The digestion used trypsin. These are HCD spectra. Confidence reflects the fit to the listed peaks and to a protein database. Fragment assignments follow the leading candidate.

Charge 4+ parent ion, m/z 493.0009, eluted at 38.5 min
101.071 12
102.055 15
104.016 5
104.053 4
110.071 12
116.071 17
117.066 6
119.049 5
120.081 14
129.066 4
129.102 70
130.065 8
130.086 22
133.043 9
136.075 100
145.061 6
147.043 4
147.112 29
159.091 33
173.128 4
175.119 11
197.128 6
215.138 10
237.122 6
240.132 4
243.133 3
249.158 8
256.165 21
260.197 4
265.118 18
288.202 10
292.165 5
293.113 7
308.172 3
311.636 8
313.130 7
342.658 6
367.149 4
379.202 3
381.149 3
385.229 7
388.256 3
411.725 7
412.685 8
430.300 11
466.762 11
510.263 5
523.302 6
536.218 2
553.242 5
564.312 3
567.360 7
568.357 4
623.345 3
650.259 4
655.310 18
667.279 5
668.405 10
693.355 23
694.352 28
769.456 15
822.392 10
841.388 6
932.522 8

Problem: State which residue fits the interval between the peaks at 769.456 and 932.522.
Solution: Gap: 163.066 | Match: tyrosine (Y) | Residue mass: 163.063

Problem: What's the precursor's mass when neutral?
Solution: It comes to 1967.974 Da, via (m/z − 1.00728) × 4.

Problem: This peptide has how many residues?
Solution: Its length is 16 residues.

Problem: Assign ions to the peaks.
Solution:
  147.112 y1 +K
  260.197 y2 +I
  430.300 y4 +GL
  567.360 y5 +H
  668.405 y6 +T
  769.456 y7 +T
  385.229 y7^2+
  932.522 y8 +Y
  466.762 y8^2+
  523.302 y9^2+ +L
  553.242 b4
  667.279 b5 +N
  129.102 y1-18
  130.086 y1-17
  536.218 b4-17
  650.259 b5-17
  133.043 a1
  308.172 internal-HGL
  101.071 immonium Q
  102.055 immonium E
  110.071 immonium H
  136.075 immonium Y

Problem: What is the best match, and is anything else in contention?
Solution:
* C(cam)TKYNQELYTTHGLIK (confidence 0.99)

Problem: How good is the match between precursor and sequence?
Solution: Calc. m/z 493.0017, error -1.5 ppm.

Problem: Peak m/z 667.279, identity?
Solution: Ion: b5. m/z: 667.279. Corresponds to the first 5 residues (CTKYN), charge 1+.